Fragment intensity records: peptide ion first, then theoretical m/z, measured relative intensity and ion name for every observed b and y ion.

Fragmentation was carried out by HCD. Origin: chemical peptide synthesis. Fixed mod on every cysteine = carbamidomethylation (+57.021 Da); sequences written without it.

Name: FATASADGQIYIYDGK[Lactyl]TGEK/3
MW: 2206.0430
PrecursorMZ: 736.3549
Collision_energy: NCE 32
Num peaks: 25
147.113 21 y1
167.092 9 y3 2+
219.113 16 b2
276.155 5 y2
317.674 1 y5 2+
320.160 4 b3
346.185 1 y6 2+
391.198 3 b4
434.225 21 y4
485.230 5 y8 2+
541.772 2 y9 2+
549.267 74 b6
664.294 4 b7
679.846 2 y11 2+
691.362 24 y6
721.315 2 b8
806.389 34 y7
849.374 24 b9
944.452 14 y17 2+
962.458 20 b10
969.452 100 y8
1030.976 2 b19 2+
1082.536 37 y9
1125.521 12 b11
1245.600 17 y10

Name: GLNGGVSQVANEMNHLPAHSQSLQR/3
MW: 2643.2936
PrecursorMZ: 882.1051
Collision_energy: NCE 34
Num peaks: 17
171.113 14 b2
175.119 31 y1
285.156 6 b3
694.363 10 y12 2+
718.384 9 y6
855.443 7 y7
881.426 89 y15 2+
916.945 16 y16 2+
966.479 23 y17 2+
1023.533 100 y9
1074.024 32 y19 2+
1136.617 16 y10
1180.580 7 y22 2+
1235.598 64 b24 2+
1237.601 8 y23 2+
1257.589 21 b13
1387.719 7 y12

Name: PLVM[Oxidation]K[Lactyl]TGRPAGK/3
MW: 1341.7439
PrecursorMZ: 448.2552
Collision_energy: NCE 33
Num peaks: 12
147.113 27 y1
211.144 99 b2
310.213 23 b3
372.224 34 y4
443.759 32 y8 2+
457.248 20 b4
517.277 63 y9 2+
566.811 30 y10 2+
585.347 64 y6
623.353 25 y11 2+
686.394 100 y7
886.510 94 y8

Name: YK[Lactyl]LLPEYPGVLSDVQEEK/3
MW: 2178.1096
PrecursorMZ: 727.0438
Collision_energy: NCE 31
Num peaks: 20
147.113 62 y1
203.103 13 y3 2+
364.187 17 b2
405.198 13 y3
477.271 70 b3
533.257 20 y4
590.355 34 b4
600.809 25 y11 2+
632.325 9 y5
747.352 19 y6
795.388 7 y14 2+
816.450 18 b6
834.384 100 y7
908.472 3 y16 2+
947.468 49 y8
979.513 35 b7
1008.530 11 y17 2+
1046.536 12 y9
1133.588 19 b9
1200.611 10 y11

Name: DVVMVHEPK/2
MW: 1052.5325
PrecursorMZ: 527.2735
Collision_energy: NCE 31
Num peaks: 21
147.113 11 y1
215.103 100 b2
244.166 46 y2
255.637 1 y4 2+
305.171 4 y5 2+
314.171 35 b3
370.692 7 y6 2+
373.208 9 y3
405.694 1 b7 2+
420.226 42 y7 2+
445.212 12 b4
469.760 3 y8 2+
510.267 25 y4
544.280 4 b5
609.336 36 y5
681.339 5 b6
740.376 67 y6
810.381 9 b7
839.444 55 y7
907.434 1 b8
938.513 1 y8

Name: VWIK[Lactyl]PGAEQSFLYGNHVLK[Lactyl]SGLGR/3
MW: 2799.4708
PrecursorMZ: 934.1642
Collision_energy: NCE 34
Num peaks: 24
175.119 33 y1
232.140 9 y2
286.155 100 b2
399.239 13 b3
402.246 6 y4
489.278 19 y5
599.355 5 b4
689.394 12 y6
743.412 2 y13 2+
753.429 4 b6
802.478 24 y7
860.462 4 y15 2+
901.547 12 y8
1024.532 5 y18 2+
1038.605 10 y9
1053.042 4 y19 2+
1101.569 39 y20 2+
1152.648 9 y10
1201.627 9 y21 2+
1209.670 34 y11
1372.733 32 y12
1485.817 17 y13
1632.886 9 y14
1719.918 11 y15

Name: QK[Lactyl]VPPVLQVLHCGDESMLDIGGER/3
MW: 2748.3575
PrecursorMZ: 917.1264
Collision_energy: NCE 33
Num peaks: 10
175.119 66 y1
329.182 100 b2
428.250 66 b3
531.289 83 y5
646.315 13 y6
759.400 16 y7
890.440 12 y8
977.472 26 y9
1106.515 40 y10
1278.563 58 y12